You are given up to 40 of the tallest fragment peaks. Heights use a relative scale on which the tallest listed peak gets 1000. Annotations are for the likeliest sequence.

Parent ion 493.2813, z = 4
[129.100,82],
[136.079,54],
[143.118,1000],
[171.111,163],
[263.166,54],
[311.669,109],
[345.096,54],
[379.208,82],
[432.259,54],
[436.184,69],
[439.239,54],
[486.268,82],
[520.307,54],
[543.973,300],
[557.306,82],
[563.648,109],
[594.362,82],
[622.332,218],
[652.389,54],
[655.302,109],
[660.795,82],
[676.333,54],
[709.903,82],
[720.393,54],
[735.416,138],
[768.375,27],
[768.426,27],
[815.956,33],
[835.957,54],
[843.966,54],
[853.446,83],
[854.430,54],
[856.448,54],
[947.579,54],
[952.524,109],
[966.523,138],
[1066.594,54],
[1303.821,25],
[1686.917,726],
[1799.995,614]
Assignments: 379.208 y3 +FGR, 622.332 y5 +KD, 311.669 y5^2, 735.416 y6 +L, 947.579 y8 +LV, 652.389 y11^2 +KVE, 709.903 y12^2 +D, 543.973 y14^3 +PN, 1686.917 y15 +G, 843.966 y15^2, 1799.995 y16 +L, 171.111 b2 +GL, 439.239 b9-17^2, 143.118 a2
Suggested sequence: GLLGPNDKVELVLKDFGR [0.99]
Formula: C89H148N24O26; Precursor mass error: -1.8 ppm; Bond coverage: 9 of 17; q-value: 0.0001

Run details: Sample details: organism: Schwanniomyces etchellsii; strain: CECT 11406; material: yeast cells. Digestion of the proteins employed trypsin. Instrument of acquisition: TripleTOF 6600+.